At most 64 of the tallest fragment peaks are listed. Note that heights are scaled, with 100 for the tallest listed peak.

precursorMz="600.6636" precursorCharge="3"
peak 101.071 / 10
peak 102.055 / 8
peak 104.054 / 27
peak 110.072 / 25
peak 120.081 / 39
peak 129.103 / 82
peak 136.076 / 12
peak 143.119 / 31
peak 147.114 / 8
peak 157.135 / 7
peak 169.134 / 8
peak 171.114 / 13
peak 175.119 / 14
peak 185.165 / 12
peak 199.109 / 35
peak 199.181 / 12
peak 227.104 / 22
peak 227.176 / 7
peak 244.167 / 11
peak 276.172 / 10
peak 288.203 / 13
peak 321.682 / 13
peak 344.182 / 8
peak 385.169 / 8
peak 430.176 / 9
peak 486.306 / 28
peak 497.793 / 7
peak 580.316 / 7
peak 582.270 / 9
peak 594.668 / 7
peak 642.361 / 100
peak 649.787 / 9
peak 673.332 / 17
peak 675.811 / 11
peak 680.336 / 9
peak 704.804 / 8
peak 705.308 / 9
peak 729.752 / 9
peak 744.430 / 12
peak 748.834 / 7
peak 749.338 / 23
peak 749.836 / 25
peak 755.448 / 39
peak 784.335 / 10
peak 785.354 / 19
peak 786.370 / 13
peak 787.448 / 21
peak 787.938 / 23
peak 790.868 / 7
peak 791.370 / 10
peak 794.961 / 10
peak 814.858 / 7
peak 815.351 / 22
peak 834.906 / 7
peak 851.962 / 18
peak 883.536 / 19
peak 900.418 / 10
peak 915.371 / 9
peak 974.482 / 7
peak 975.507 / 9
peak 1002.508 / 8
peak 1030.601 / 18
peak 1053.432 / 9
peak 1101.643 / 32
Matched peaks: 101.071: imm Q; 102.055: imm E; 120.081: imm F; 175.119: y1; 199.109: a2; 227.104: b2; 288.203: y2; 321.682: y5++; 385.169: b4; 486.306: int(FKLP); 594.668: prec-H2O+++; 642.361: y5; 755.448: y6; 787.448: y14++; 851.962: y15++; 883.536: y7; 900.418: b9-NH3; 1030.601: y8; 1101.643: y9
Suggested sequence: PESANTVAFKLPQELR
Posterior probability: 99%
Molecular formula: C80H130N22O25; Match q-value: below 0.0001; From protein: Uncharacterized protein (DEACI_1926, A0A8S0W814); Location: 2-17; Organism: Acididesulfobacillus acetoxydans; Measured neutral mass: 1798.969 Da

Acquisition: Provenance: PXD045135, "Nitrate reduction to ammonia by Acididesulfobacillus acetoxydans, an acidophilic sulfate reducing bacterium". Species of origin: Acididesulfobacillus acetoxydans. Conditions of this sample: strain: DSM 29876; material: cells; medium: anoxic basal medium with glycerol and yeast extract; time: mid-exponential phase; treatment: nitrate as electron acceptor (20 mM nitrate). Digested with trypsin. Acquisition: HCD on Orbitrap Exploris 480.